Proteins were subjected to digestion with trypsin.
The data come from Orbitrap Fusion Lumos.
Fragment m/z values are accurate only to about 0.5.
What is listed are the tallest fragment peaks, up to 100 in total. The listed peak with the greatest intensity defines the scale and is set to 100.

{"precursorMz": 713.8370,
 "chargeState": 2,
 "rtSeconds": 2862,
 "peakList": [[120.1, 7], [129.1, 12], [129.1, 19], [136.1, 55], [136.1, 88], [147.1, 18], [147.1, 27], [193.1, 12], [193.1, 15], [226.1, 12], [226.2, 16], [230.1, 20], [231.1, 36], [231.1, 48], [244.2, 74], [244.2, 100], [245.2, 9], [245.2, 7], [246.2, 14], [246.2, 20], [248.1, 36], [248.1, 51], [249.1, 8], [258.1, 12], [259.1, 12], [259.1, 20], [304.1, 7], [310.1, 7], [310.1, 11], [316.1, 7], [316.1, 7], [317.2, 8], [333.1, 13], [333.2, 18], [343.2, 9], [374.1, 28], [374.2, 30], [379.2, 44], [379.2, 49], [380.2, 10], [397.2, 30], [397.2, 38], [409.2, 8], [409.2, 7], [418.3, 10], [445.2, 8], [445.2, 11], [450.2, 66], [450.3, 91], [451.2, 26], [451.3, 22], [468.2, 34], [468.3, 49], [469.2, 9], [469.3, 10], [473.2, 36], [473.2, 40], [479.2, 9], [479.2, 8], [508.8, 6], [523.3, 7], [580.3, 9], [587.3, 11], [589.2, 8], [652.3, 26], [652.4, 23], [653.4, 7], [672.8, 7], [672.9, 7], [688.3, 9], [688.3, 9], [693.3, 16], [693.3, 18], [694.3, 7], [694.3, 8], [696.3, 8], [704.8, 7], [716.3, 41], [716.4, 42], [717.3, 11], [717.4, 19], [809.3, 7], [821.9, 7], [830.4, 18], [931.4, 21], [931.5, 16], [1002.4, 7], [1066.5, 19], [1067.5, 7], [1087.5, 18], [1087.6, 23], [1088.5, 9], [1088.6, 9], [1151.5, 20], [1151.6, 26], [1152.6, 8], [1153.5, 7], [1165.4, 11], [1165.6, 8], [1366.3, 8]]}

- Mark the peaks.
  - 147.1: y1
- 244.2: y2
- 343.2: y3
- 716.4: y6
- 830.4: y7
- 931.4: y8
- 1151.6: y10
- 333.2: b3
- 129.1: y1-H2O
- 226.2: y2-H2O
- 258.1: b2-H2O
- 259.1: b2-NH3
- 316.1: b3-NH3
- 479.2: b4-NH3
- 580.3: b5-NH3
- 693.3: b6-H2O
- 1066.5: b9-H2O
- 1165.4: b10-H2O
- 248.1: a2
- 468.3: a4
- 704.8: precursor-H2O++
- 120.1: imm(F)
- 136.1: imm(Y)
- 717.3: y6 iso1
- 1152.6: y10 iso1

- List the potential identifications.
  QFGYTNPM[Oxidation]EVPK
Match confidence: 0.99

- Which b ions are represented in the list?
  b3.